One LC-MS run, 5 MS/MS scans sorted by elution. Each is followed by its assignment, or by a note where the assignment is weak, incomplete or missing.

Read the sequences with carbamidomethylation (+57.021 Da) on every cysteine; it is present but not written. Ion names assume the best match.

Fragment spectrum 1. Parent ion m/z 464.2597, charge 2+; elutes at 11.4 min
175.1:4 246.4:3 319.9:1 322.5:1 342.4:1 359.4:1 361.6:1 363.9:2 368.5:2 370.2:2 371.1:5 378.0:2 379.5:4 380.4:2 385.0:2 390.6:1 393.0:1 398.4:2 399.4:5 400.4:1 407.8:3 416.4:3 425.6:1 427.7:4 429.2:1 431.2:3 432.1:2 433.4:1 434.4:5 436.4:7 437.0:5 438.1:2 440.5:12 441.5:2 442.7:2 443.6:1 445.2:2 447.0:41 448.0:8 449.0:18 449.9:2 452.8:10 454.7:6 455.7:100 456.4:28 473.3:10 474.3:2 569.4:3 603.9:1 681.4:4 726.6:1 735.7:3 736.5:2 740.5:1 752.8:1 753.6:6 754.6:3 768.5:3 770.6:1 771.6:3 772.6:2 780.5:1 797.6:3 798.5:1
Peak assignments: 175.1 -> y(1); 379.5 -> y(8)++; 416.4 -> y(4); 455.7 -> precursor-H2O++; 473.3 -> y(5); 474.3 -> y(5) isotope; 569.4 -> b(7); 753.6 -> b(9); 754.6 -> b(9) isotope; 797.6 -> y(9)-NH3; 798.5 -> y(9)-NH3 isotope
Top candidate: LGGGR[Methyl]GGPSR, very likely
Modifications: methylation on R5
Formula: C37H66N16O12
Explained intensity: 38%
Bond coverage: 5 of 9
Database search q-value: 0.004
Species: Homo sapiens

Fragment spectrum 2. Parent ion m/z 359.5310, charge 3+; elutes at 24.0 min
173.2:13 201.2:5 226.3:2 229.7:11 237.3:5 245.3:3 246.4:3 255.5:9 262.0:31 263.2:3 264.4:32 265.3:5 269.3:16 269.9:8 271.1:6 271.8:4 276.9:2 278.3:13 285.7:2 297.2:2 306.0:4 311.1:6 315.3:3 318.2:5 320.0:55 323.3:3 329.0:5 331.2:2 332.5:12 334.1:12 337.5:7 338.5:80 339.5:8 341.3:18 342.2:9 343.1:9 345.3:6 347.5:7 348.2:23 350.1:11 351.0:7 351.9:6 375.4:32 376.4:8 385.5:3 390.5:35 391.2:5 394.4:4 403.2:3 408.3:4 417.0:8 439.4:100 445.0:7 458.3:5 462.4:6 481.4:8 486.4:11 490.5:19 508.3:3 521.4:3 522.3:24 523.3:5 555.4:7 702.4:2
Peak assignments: 226.3 -> b(2); 262.0 -> y(2) or y(4)++; 269.3 -> b(5)-H2O++; 278.3 -> b(5)++; 341.3 -> b(3); 375.4 -> y(3); 376.4 -> y(3) isotope; 490.5 -> y(8)++; 522.3 -> y(4); 523.3 -> y(4) isotope; 555.4 -> b(5); 702.4 -> b(6)
Top candidate: PKDTLM[Oxidation]ISR, very likely
Modifications: oxidation on M6
Formula: C45H81N13O15S
Explained intensity: 23%
Bond coverage: 5 of 8

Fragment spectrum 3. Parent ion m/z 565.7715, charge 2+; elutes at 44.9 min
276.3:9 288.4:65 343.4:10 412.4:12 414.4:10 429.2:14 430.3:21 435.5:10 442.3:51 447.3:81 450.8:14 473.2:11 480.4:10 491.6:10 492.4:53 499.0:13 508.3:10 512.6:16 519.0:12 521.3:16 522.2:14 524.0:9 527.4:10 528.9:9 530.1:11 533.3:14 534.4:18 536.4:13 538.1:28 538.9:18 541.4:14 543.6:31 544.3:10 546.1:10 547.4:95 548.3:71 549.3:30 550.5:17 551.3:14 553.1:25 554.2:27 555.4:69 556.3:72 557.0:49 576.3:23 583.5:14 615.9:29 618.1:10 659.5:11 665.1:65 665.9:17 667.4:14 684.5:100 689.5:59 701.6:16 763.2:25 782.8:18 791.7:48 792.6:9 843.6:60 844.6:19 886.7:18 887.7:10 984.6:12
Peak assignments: none made
Top candidate: no confident match

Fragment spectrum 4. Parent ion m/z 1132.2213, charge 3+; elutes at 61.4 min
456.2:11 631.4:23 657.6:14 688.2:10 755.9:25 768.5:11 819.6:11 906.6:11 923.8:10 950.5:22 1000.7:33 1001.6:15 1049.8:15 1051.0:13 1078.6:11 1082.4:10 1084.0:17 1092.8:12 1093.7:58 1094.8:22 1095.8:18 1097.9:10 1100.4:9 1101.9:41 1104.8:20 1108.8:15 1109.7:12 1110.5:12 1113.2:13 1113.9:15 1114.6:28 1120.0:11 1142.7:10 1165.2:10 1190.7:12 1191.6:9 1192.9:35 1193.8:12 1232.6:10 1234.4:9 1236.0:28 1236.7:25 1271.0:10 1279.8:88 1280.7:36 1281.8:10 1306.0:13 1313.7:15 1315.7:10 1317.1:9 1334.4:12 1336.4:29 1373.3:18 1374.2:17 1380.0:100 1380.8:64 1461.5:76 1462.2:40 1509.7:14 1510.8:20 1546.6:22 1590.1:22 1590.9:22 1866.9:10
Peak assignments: none made
Top candidate: not identified

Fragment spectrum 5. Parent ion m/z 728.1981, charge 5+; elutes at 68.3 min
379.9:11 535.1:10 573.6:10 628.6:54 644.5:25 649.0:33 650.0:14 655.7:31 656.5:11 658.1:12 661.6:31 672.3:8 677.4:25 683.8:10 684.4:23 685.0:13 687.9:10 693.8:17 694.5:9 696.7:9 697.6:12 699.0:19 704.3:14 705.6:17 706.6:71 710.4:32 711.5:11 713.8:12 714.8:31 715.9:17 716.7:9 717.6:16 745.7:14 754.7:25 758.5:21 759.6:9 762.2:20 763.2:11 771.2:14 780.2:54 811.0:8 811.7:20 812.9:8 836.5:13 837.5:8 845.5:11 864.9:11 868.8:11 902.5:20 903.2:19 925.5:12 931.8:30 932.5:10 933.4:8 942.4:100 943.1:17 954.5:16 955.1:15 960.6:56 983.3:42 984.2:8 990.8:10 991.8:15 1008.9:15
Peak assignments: none made
Top candidate: unknown

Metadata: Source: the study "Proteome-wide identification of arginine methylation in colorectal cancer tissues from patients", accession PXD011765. Source species: Homo sapiens. The study maps monomethyl-arginine and asymmetric dimethyl-arginine sites at proteome level in colorectal cancer tissue. Tissue extracts from 10 patients with stage II and III disease were pooled, digested, and methylarginine peptides were enriched with either an MMA or an ADMA motif antibody kit. Each enrichment was analysed by replicate injections. Sample conditions: material: colon tumour tissue, pooled from 10 patients; clinical group: colorectal cancer stage II and III. Peptides were generated by digestion with trypsin. Fragment spectra were generated by CID and measured on LTQ Orbitrap Velos. Fragments were measured at unit resolution, so match them within 0.5 m/z.